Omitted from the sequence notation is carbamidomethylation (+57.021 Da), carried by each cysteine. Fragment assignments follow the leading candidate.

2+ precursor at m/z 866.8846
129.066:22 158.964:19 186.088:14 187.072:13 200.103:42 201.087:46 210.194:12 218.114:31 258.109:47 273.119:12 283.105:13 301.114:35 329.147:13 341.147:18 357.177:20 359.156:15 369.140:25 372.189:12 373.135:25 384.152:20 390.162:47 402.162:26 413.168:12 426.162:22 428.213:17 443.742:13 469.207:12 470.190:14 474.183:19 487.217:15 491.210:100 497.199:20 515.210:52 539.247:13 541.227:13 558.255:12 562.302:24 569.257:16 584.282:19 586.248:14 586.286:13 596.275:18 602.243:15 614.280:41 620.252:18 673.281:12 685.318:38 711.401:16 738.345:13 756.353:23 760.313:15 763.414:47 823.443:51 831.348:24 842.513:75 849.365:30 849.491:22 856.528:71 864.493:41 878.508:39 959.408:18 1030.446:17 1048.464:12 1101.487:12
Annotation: y2 +QA (218.114); y4 +N[Deamidated]G (390.162); y5 +T (491.210); y6 +E (620.252); y9 +TGA (849.365); y11 +AQ (1048.464); b2 +GA (129.066); b3 +E (258.109); b6 +GEA (515.210); b7 +V (614.280); b8 +A (685.318); b9 +A (756.353); y2-H2O (200.103); y2-NH3 (201.087); y4-NH3 (373.135); y5-NH3 (474.183); y6-H2O (602.243); y7-H2O (673.281); y9-H2O (831.348); y10-H2O (959.408); y11-H2O (1030.446); y12-H2O (1101.487); b5-H2O (426.162); b6-H2O (497.199); b9-H2O (738.345); a6 (487.217); a7 (586.286); internal-GQ (186.088); internal-EG (187.072); internal-N[Deamidated]GQ (301.114); internal-GEAV (357.177); internal-TGAE (359.156); internal-AAQT (372.189); internal-TN[Deamidated]GQ (402.162)
ID: GAEGEAVAAQTGAETN[Deamidated]GQA (prob. 90%)
Mods: deamidation on N16; Theoretical neutral mass: 1731.7548 Da; Intensity explained: 56%; Cleavages seen: 11 of 18; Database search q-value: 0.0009; Protein: Small ribosomal subunit protein uS3 (rps3p, A0A060HGH8); Neutral mass: 1731.755 Da; Stretches of unproven order: G1-A2, G4-A6, T11-A13, N16-G17, Q18-A19

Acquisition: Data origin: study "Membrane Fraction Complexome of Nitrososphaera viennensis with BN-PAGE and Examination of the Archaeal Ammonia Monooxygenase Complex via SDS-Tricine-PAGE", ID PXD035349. This sample is of Nitrososphaera viennensis EN76 origin. Cleaved with trypsin. Analysis was carried out on Q Exactive HF. Peaks come from MaxQuant's processed lists, in which most multiply charged fragments are given as 1+.